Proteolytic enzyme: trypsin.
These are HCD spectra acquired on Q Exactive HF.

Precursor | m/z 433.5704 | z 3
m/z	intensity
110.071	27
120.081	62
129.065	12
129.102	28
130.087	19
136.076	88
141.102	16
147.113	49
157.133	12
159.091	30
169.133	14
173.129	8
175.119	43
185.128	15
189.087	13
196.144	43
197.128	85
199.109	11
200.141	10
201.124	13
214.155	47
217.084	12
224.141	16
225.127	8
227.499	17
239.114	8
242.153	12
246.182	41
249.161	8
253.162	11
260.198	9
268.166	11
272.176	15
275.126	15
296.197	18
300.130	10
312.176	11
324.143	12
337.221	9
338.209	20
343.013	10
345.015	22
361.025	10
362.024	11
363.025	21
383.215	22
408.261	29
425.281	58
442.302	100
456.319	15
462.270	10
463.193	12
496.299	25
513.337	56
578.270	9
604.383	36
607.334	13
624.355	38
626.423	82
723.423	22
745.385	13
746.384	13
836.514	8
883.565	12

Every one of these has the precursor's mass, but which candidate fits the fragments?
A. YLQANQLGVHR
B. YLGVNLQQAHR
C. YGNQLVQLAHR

It is C, YGNQLVQLAHR.

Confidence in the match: 0.99
Identified fragments:
mz,ion
110.071,immonium H
136.076,immonium Y
175.119,y1
312.176,y2
383.215,y3
463.193,b4
496.299,y4
607.334,y5-NH3
624.355,y5
723.423,y6
836.514,y7